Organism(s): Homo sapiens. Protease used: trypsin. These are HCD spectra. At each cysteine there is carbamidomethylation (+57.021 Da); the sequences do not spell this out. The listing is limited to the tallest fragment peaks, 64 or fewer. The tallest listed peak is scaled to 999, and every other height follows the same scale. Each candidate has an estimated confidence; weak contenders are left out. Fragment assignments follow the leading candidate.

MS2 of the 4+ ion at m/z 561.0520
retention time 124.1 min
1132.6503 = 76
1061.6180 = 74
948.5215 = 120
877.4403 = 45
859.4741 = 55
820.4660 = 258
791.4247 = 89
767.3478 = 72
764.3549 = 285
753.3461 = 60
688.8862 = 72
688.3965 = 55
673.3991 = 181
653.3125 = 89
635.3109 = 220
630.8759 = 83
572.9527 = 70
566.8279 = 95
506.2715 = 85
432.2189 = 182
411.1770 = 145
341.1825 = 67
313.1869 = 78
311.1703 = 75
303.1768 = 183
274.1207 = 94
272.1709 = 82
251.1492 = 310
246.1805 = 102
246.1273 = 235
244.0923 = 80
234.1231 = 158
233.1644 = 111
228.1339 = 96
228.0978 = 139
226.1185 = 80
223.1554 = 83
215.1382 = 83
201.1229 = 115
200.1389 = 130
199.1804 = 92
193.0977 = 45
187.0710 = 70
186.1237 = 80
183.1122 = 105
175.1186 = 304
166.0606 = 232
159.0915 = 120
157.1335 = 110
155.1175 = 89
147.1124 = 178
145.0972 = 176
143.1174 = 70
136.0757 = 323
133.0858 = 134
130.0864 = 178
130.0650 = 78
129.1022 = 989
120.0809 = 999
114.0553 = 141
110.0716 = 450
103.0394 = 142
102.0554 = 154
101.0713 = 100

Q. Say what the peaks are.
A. y1 at 175.1186, y2 at 303.1768, y3 at 432.2189, y5 at 673.3991, y6 at 820.4660, y7 at 948.5215, y8 at 1061.6180, y9 at 1132.6503, y9^2 at 566.8279, y10^2 at 630.8759, y11^2 at 688.3965, y14^2 at 859.4741, b2 at 251.1492, b3 at 411.1770, b5 at 653.3125, b6 at 767.3478, a2 at 223.1554, int. ALQ at 313.1869, Imm-Q at 101.0713, Imm-E at 102.0554, Imm-H at 110.0716, Imm-F at 120.0809

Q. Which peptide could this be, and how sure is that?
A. IHCLENVDKALQFLKEQR, 0.99

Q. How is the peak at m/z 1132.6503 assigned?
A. The signal at m/z 1132.6503 corresponds to y9, namely the last 9 residues (ALQFLKEQR), charge 1+.